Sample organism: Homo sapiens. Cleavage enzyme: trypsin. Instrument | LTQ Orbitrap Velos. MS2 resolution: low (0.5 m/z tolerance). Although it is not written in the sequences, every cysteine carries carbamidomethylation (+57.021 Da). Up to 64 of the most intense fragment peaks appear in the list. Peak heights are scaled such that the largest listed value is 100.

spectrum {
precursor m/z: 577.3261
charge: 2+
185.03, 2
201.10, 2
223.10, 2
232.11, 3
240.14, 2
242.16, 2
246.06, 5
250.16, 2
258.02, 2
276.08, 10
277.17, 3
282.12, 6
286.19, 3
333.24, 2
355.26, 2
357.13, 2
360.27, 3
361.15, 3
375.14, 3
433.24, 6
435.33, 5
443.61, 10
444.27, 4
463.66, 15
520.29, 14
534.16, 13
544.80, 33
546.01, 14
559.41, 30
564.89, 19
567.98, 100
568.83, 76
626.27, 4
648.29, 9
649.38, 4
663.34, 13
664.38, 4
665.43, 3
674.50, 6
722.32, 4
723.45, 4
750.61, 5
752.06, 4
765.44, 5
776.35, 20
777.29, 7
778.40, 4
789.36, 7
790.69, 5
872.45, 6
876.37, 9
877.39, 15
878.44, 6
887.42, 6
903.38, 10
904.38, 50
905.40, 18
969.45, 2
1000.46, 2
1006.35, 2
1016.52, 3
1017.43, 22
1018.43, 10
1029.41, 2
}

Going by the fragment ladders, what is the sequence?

The 2+ precursor ion, m/z 577.3261, has neutral mass 1152.638 Da.

Series: y; read from: C-terminus; start: water plus a proton (19.018):
y? 185.03: +166.01 = an unassigned stretch
y? 286.19: +101.16 = T
y? 433.24: +147.05 = F
y? 534.16: +100.92 = T
y? 648.29: +114.13 = N
y? 776.35: +128.06 = K/Q
y? 904.38: +128.03 = K/Q
y? 1017.43: +113.05 = L/I
Last y -> MH+ (whole peptide): 136.21 = an unassigned stretch

b-ion series, N-terminus onward, starting at 1.007 (a proton):
b? 250.16: +249.15 = an unassigned stretch
b? 969.45: +719.29 = an unassigned stretch
Between the last b ion and the whole peptide (MH+ - H2O): 166.18 = an unassigned stretch

Putting the steps together: {136.21}L(K/Q)(K/Q)NTFT{166.01}. This is not a full sequence. Any L could be I.

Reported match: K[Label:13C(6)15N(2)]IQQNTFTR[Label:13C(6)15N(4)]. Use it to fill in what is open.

Gap 136.21 -> K[Label:13C(6)15N(2)] (136.109)
Gap 166.01 -> R[Label:13C(6)15N(4)] (166.109)
Whole peptide: calculated 1152.637 Da, measured 1152.638.

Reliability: near certain
Annotation:
  185.03 y1+
  232.11 b2-H2O+
  250.16 b2+
  286.19 y2+
  360.27 b3-H2O+
  433.24 y3+
  534.16 y4+
  567.98 precursor-H2O++
  648.29 y5+
  649.38 y5+ M+1
  776.35 y6+
  777.29 y6+ M+1
  887.42 y7-NH3+
  904.38 y7+
  905.40 y7+ M+1
  969.45 b8+
  1017.43 y8+
  1018.43 y8+ M+1